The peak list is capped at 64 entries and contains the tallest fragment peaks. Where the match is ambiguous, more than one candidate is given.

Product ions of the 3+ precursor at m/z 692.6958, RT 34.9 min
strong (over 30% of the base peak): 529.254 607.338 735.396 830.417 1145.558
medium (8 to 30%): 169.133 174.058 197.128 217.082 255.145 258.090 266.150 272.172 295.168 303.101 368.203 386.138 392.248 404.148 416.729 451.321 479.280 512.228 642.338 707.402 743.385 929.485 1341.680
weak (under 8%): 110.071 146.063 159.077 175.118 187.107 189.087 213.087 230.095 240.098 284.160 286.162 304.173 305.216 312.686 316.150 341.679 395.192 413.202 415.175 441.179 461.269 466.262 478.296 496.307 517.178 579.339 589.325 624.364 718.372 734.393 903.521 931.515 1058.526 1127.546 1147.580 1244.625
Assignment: [+304.2071]-SSQQPVSEVSTIPC[+57.0215]PR 99%
Modified residues: a TMTpro tag on the N-terminus and carbamidomethylation on C14 | Monoisotopic mass: 2075.0642 Da | Precursor error: +0.7 ppm | Share of listed intensity explained: 74% | Cleavages seen: 14 of 15 | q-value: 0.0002 | From protein: Pericentriolar material 1 protein (PCM1, Q15154) | Neutral mass: 2075.066 Da
Peaks accounted for:
internal PV-CO 169.13
y1 175.12
internal VS 187.11
internal ST 189.09
internal PV 197.13
internal SE 217.08
internal PC[+57.0215]-CO 230.10
y2-NH3 255.15
internal PC[+57.0215] 258.09
internal PVS-H2O 266.15
y2 272.17
internal PVS 284.16
cleaved tag 305.22
internal VSE 316.15
b1 392.25
internal PVSE 413.20
y3-NH3 415.18
b2-H2O 461.27
b2 479.28
y4-NH3 512.23
y4 529.25
a3 579.34
b3-H2O 589.33
b3 607.34
y5 642.34
a4 707.40
b4-NH3 718.37
b4 735.40
y6 743.39
y7 830.42
a6 903.52
y8 929.49
b6 931.52
y9 1058.53
y10-H2O 1127.55
y10 1145.56
b8 1147.58
y11 1244.63
y12 1341.68

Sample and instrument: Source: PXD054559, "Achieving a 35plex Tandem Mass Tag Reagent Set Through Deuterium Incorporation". The biological material was derived from Homo sapiens. Experimental condition: material: cells. The peptides come from proteins digested with trypsin. Fragment ions were generated by HCD.